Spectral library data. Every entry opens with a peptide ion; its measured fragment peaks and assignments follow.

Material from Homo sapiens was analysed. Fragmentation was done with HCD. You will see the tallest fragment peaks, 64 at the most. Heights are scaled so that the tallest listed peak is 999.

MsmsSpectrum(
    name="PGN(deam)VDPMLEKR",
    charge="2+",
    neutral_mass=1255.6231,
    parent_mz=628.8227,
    data=[(127.086, 29, "a2"), (129.103, 94), (136.075, 148), (155.081, 79, "b2"), (155.117, 27), (166.966, 51), (175.119, 249, "y1"), (183.113, 31), (201.123, 27), (203.121, 25), (228.134, 89), (229.099, 20, "internal PM"), (235.143, 112), (244.093, 30), (263.138, 22), (270.108, 384, "b3"), (272.171, 20), (303.213, 132, "y2"), (313.017, 21), (341.011, 126), (341.181, 132, "a4"), (343.008, 54), (369.178, 117, "b4"), (385.137, 62), (387.219, 73, "y6++"), (401.215, 140), (440.081, 31), (444.734, 21, "y7++"), (483.050, 17), (483.220, 23), (484.203, 413, "b5"), (514.300, 69), (545.341, 27, "y4"), (611.327, 19), (615.349, 167), (619.817, 19, "p-H2O++"), (621.348, 19), (676.379, 30, "y5"), (700.347, 17), (717.361, 166), (719.380, 18), (728.432, 24), (756.408, 24, "y6-NH3"), (773.432, 999, "y6"), (785.454, 134), (790.473, 20), (816.433, 146), (888.458, 212, "y7"), (890.471, 48), (900.478, 107), (901.458, 97), (915.499, 22), (987.518, 93, "y8"), (993.517, 80), (994.522, 83), (995.504, 54), (1015.551, 23), (1018.581, 20), (1027.471, 61), (1028.504, 61), (1102.572, 88), (1143.567, 64), (1159.574, 99, "y10"), (1287.276, 20)]
)
Conf.: probable